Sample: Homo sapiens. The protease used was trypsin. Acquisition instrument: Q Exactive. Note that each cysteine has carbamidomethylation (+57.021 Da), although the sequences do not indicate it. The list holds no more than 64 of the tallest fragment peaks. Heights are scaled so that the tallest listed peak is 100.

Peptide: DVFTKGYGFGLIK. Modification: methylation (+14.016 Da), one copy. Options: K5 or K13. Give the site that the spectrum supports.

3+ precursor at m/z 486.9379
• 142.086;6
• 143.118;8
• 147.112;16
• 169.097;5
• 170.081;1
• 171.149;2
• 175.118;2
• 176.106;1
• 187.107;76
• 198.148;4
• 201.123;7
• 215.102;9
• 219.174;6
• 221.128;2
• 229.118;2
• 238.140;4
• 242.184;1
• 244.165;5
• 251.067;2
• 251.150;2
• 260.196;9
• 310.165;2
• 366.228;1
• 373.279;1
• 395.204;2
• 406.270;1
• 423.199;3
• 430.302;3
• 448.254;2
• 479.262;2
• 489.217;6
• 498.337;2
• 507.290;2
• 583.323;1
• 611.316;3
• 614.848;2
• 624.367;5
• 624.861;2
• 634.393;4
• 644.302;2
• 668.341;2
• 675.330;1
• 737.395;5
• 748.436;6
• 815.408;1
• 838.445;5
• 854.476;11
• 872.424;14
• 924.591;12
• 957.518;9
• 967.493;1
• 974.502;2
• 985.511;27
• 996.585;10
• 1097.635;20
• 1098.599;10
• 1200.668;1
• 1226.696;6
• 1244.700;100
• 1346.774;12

Judged by y1 at 147.112, y2 at 260.196 and y8 at 854.476, the fit is to K5 and not to K13. The modification is placed on K5, which gives DVFTK[Methyl]GYGFGLIK.

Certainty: fairly confident
Fragment matches: 147.11 y1, 187.11 a2, 215.10 b2, 242.18 y2-H2O, 244.17 internal TK[Methyl], 260.20 y2, 373.28 y3, 430.30 y4, 448.25 internal FTK[Methyl]G, 634.39 y6, 854.48 y8, 996.59 y9, 1097.64 y10, 1226.70 y11-H2O, 1244.70 y11